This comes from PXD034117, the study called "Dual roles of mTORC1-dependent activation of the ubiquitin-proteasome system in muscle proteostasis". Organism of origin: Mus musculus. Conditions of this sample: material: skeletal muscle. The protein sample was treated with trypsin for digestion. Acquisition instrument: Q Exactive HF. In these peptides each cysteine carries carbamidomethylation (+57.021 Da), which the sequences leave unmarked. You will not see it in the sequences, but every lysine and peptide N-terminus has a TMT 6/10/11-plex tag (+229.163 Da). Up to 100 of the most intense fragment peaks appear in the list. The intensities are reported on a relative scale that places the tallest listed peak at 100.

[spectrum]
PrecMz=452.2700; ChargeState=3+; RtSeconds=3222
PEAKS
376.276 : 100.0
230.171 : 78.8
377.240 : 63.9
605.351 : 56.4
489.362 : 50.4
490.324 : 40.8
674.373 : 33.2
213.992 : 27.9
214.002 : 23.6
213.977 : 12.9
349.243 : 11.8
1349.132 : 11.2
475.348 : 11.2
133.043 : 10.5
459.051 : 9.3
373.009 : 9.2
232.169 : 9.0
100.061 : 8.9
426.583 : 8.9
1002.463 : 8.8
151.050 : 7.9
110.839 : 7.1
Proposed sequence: FIDCTLK (90%)
Modifications: only the fixed ones | Theoretical neutral mass: 1353.7732 Da | Bond coverage: 5 of 6 | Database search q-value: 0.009 | From protein: Kelch-like protein 41 (Klhl41, A2AUC9) | Observed mass: 1353.788 Da | Order not fixed by the main ion series: C4-T5
Identified fragments:
376.276  y1
230.171  whole tag
377.240  b1
605.351  b3
489.362  y2
490.324  b2
349.243  a1
133.043  imm. C(cam)